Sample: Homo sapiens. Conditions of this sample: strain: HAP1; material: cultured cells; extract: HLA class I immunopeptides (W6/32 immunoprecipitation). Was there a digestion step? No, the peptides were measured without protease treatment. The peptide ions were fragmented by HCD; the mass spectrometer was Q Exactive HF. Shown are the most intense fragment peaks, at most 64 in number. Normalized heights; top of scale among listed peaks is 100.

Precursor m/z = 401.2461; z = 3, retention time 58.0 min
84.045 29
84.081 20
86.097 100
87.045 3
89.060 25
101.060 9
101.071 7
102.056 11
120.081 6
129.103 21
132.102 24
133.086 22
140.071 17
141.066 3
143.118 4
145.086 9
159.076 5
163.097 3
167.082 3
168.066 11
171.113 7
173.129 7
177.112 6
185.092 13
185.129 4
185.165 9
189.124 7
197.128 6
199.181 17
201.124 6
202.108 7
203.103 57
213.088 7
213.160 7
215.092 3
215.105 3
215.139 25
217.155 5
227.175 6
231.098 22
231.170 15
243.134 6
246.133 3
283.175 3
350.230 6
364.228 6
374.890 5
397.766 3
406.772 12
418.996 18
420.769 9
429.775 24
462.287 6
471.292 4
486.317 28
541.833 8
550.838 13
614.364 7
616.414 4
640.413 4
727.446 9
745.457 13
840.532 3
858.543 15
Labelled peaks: y1 = 132.102 | y2 = 231.170 | y5 = 616.414 | y6 = 745.457 | y7 = 858.543 | y7^2+ = 429.775 | y8^2+ = 486.317 | y9^2+ = 550.838 | b2 = 231.098 | y2-H2O = 213.160 | y6-H2O = 727.446 | y6-H2O^2+ = 364.228 | y7-H2O = 840.532 | y7-H2O^2+ = 420.769 | y9-H2O^2+ = 541.833 | b2-H2O = 213.088 | a2 = 203.103 | internal TV-CO = 173.129 | internal IL-CO = 199.181 | internal TV = 201.124 | internal EI-CO = 215.139 | internal IL = 227.175 | internal EI = 243.134 | immonium E-H2O = 84.045 | immonium K-NH3 = 84.081 | immonium L/I = 86.097 | immonium E = 102.056
ID: TEILERKTVL (firm)
Modified residues: none; Elemental formula: C53H96N14O17; Precursor mass error: +7.2 ppm; Cleavages seen: 7 of 9; Protein: Sperm-associated antigen 16 protein (SPAG16, Q8N0X2); Position in protein: 90-99; Organism: Homo sapiens